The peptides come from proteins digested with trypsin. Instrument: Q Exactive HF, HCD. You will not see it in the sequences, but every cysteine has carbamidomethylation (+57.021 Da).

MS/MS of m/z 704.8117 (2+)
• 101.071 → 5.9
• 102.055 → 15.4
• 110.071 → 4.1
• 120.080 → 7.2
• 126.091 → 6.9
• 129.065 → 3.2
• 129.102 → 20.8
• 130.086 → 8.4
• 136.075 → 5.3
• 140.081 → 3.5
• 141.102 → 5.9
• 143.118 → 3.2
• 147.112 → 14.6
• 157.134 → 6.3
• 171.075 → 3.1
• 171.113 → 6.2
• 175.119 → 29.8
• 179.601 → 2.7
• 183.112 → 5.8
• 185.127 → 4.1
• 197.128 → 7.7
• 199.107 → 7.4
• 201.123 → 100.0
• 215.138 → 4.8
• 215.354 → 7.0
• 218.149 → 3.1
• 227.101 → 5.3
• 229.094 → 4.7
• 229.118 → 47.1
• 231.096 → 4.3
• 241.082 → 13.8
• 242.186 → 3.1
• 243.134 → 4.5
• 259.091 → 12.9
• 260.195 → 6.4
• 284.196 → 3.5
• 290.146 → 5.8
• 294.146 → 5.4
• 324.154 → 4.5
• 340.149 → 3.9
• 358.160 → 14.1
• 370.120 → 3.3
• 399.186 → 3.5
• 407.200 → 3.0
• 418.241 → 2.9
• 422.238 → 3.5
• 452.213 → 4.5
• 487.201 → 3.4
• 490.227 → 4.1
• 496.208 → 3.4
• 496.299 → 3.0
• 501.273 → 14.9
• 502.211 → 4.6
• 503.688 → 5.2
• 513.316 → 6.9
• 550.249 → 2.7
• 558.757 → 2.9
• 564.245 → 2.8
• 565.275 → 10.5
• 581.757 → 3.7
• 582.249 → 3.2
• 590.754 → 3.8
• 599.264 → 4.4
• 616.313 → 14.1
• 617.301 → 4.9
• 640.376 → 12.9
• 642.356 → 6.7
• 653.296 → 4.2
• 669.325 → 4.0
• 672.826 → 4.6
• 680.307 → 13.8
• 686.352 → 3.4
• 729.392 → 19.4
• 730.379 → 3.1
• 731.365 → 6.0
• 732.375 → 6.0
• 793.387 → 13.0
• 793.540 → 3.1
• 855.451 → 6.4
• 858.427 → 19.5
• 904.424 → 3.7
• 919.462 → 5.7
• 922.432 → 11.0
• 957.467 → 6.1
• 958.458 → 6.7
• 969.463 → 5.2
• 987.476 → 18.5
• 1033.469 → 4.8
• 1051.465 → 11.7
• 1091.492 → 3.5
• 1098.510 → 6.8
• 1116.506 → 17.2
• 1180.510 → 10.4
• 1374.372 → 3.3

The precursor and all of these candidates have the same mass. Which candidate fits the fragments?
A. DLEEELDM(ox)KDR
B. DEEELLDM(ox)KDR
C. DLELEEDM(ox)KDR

Option A: DLEEELDM(ox)KDR. Count the b and y ions that match: 13 for A, 6 for B and 10 for C.

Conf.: 0.90
Annotation:
immonium E: 102.055
y1: 175.119
a2: 201.123
b2: 229.118
y2: 290.146
b3-H2O: 340.149
b3: 358.160
y3: 418.241
b4: 487.201
y4-CH4SO: 501.273
y9-CH4SO++: 558.757
y4: 565.275
y9-H2O++: 581.757
y9-NH3++: 582.249
y9++: 590.754
y5: 680.307
y6-CH4SO: 729.392
y6: 793.387
y7-CH4SO: 858.427
y7-H2O: 904.424
y7: 922.432
y8-CH4SO: 987.476
y8-H2O: 1033.469
y8: 1051.465
y9: 1180.510